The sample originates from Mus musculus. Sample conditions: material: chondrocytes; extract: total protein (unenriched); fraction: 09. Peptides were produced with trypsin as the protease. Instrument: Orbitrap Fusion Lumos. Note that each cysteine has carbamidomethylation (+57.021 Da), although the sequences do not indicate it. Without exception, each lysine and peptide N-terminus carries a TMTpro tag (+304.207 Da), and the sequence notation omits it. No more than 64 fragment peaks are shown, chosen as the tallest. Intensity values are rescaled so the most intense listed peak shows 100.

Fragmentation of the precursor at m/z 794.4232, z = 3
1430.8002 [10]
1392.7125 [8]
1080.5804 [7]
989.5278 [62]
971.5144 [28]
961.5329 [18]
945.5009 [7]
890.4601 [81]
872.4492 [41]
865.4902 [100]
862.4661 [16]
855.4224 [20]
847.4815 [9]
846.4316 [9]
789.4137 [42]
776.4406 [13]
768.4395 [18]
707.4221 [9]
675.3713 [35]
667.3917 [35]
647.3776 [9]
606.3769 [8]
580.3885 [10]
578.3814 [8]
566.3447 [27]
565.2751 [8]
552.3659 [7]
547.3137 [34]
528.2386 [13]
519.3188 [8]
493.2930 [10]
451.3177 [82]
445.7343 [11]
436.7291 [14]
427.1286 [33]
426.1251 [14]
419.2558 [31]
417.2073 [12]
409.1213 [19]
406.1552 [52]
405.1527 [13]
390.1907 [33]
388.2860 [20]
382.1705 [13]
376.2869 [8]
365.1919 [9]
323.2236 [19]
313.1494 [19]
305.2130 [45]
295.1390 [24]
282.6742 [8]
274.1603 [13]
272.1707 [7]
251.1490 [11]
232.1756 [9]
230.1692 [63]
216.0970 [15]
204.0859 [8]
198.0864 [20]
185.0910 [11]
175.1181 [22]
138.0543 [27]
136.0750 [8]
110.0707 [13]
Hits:
1) NQQNTVPSQSQPTTDK (almost certain)
Modified residues: only the fixed ones
Molecular formula: C87[13C]14H167N25[15N]4O36
Monoisotopic mass: 2380.2480 Da
Precursor mass error: -0.1 ppm
Explained intensity: 59%
Bonds covered: 12 of 15
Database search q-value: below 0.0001
Organism: Mus musculus
Order not shown by the fragments: P7-Q9, S10-Q11
Peak annotations: 185.0910 = PS internal, 198.0864 = NT-H2O internal, 216.0970 = NT internal, 295.1390 = PSQ-H2O internal, 305.2130 = whole tag, 313.1494 = PSQ internal, 419.2558 = b1, 451.3177 = y1, 519.3188 = a2, 528.2386 = PSQSQ internal, 547.3137 = b2, 566.3447 = y2, 647.3776 = a3, 667.3917 = y3, 675.3713 = b3, 768.4395 = y4, 789.4137 = b4, 847.4815 = y5-H2O, 862.4661 = a5, 865.4902 = y5, 872.4492 = b5-H2O, 890.4601 = b5, 961.5329 = a6, 971.5144 = b6-H2O, 989.5278 = b6, 1080.5804 = y7, 1392.7125 = y10